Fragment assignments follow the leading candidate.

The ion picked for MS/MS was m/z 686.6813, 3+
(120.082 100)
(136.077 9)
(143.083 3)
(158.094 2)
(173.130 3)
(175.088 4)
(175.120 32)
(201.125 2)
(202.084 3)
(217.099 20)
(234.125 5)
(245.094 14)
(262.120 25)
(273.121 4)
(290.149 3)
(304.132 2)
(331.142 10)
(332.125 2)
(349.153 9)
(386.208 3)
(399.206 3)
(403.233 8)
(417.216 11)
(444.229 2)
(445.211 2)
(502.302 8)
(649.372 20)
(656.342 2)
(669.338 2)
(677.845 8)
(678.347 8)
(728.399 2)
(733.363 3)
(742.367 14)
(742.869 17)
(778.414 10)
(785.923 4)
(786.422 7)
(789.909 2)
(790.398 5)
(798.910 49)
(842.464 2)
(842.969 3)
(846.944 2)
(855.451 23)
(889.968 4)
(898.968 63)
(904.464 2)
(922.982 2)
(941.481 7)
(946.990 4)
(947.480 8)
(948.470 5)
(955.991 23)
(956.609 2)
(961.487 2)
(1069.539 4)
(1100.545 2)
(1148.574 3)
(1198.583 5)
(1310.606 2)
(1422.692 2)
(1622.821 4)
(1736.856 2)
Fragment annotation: 175.120: y1+ | 290.149: y2+ | 403.233: y3+ | 502.302: y4+ | 649.372: y5+ | 778.414: y6+ | 941.481: y7+ | 1069.539: y8+ | 1198.583: y9+ | 677.845: y10++ | 742.367: y11++ | 798.910: y12++ | 855.451: y13++ | 898.968: y14++ | 955.991: y15++ | 262.120: b2+ | 349.153: b3+ | 158.094: y1-NH3+ | 273.121: y2-NH3+ | 386.208: y3-NH3+ | 669.338: y10-NH3++ | 733.363: y11-H2O++ | 789.909: y12-H2O++ | 790.398: y12-NH3++ | 846.944: y13-NH3++ | 889.968: y14-H2O++ | 946.990: y15-H2O++ | 947.480: y15-NH3++ | 245.094: b2-NH3+ | 331.142: b3-H2O+ | 332.125: b3-NH3+ | 444.229: b4-H2O+ | 445.211: b4-NH3+ | 842.464: b7-H2O+ | 1100.545: b9-NH3+ | 234.125: a2+ | 173.130: internal-SL-CO | 201.125: internal-SL | 202.084: internal-NS | 120.082: imm(F) | 136.077: imm(Y) | 678.347: y10++ iso1 | 742.869: y11++ iso1
Putative IDs:
1. FNSLLEREQYEFVLDR 0.99
Modified residues: none
Calculated mass: 2057.0218 Da
Error: +0.1 ppm
Cleavages seen: 15 of 15
Protein: 28S ribosomal protein S22, mitochondrial (LOC113491756, A0A7E5V8U9)
Protein's organism: Trichoplusia ni
Residues whose order the peaks leave open: none

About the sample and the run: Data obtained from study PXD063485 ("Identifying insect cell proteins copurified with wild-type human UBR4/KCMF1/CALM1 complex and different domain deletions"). The sample is from Trichoplusia ni. Conditions of this sample: strain: High Five cells; material: purified recombinant human UBR4/KCMF1/CALM1 complex with copurified insect proteins; extract: HisTrap affinity and size-exclusion purification. Cleavage enzyme: trypsin. The instrument in this experiment was Orbitrap Exploris 480; ions were fragmented by HCD.